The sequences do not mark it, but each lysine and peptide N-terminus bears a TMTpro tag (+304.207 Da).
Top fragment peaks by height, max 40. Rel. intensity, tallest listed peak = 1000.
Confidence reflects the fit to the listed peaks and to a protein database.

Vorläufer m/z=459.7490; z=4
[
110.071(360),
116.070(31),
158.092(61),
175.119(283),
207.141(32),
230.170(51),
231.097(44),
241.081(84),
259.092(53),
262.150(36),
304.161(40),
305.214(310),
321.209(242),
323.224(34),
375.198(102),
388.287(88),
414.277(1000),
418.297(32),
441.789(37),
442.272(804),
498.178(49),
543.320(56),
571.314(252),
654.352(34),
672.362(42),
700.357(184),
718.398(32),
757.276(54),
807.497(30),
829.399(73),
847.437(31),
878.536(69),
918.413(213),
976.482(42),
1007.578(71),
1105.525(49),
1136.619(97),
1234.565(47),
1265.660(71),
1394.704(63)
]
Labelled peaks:
  175.12 y1 +R
  304.16 y2 +E
  375.20 y3 +A
  807.50 y4 +K
  878.54 y5 +A
  1007.58 y6 +E
  1136.62 y7 +E
  1265.66 y8 +E
  1394.70 y9 +E
  442.27 b1 +H
  571.31 b2 +E
  700.36 b3 +E
  829.40 b4 +E
  158.09 y1-NH3
  414.28 a1
  543.32 a2
  672.36 a3
  231.10 internal EE-CO
  241.08 internal EE-H2O
  259.09 internal EE
  110.07 imm H
  305.21 tag ion
Potential peptides:
1) HEEEEAKAER - very high, 99%
Monoisotopic mass: 1834.9670 Da | Matched intensity: 79% | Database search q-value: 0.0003 | Protein: Proteasome subunit alpha type-4 (Psma4, Q9R1P0) | Species: Mus musculus | Order not shown by the fragments: none

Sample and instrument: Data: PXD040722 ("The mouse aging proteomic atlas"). Sample source (organism): Mus musculus. Sample conditions: strain: C57BL/6J; genotype: wild type; mixed in run: ages 6, 15, 24 and 30 months. The digest was prepared with trypsin. Acquisition instrument: Orbitrap Fusion Lumos.